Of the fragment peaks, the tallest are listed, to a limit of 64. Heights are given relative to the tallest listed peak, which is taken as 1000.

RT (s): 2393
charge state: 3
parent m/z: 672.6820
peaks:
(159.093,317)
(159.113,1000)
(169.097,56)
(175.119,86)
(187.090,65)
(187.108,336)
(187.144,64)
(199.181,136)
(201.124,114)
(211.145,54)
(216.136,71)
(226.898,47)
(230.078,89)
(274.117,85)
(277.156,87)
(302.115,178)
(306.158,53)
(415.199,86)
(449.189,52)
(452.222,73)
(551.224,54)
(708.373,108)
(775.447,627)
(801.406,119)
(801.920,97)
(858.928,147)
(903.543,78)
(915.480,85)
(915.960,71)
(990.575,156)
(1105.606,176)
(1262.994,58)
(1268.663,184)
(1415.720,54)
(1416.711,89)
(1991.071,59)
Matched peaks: Imm-W = 159.093, a2 = 159.113, b2-H2O = 169.097, y1 = 175.119, b2 = 187.108, int. PL = 211.145, int. SK = 216.136, int. DW-CO = 274.117, int. LY = 277.156, int. DW = 302.115, int. IDW = 415.199, y3 = 452.222, y11(2+) = 708.373, y6 = 775.447, y12(2+) = 801.406, y13(2+) = 858.928, y7 = 903.543, y14(2+) = 915.480, y8 = 990.575, y9 = 1105.606, y10 = 1268.663, y11 = 1415.720
Suggested sequence: SVIDWFYDSKPLLYNR
Reliability: 99%
Calculated monoisotopic mass: 2015.0153 Da
Intensity explained: 80%
Bond coverage: 11 of 15
Residues the ladder does not order: S1-V2, P11-L13, Y14-N15

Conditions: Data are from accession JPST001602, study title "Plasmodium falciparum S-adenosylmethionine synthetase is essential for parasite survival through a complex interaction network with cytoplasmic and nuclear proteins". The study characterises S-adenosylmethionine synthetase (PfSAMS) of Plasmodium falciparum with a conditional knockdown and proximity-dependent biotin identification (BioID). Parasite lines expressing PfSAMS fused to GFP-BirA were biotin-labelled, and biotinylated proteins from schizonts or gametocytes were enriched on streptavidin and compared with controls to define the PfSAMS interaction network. Conditions of this sample: organism: Plasmodium falciparum; strain: NF54; extract: streptavidin pull-down of biotinylated proteins; method: nanoLC-MS/MS Orbitrap Exploris 480 DDA positive mode. The sample was digested using trypsin. How were the ions fragmented? By HCD.